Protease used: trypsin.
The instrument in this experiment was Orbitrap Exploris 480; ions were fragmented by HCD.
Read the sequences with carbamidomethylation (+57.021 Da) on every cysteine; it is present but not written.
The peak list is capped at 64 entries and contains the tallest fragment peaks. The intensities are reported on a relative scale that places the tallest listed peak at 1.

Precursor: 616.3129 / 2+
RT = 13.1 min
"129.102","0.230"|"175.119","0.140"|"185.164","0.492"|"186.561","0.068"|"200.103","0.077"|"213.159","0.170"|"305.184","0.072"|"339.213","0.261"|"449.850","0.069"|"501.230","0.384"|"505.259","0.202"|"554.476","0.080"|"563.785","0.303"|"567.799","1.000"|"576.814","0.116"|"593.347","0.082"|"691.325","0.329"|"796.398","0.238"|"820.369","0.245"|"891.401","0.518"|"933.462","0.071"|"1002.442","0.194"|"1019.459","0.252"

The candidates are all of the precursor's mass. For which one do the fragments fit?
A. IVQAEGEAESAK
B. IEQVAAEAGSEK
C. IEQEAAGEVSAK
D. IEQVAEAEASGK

Candidate A. How many b and y ions does each candidate match? 7 for A, 1 for B, 1 for C and 1 for D.

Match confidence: 0.99
Fragment ions: y3 +SAK at 305.184, y5 +AE at 505.259, y7 +GE at 691.325, y8 +E at 820.369, y9 +A at 891.401, y10 +Q at 1019.459, b2 +IV at 213.159, y1-H2O at 129.102, y10-NH3 at 1002.442, y10-H2O++ at 501.230, a2 at 185.164, int QA at 200.103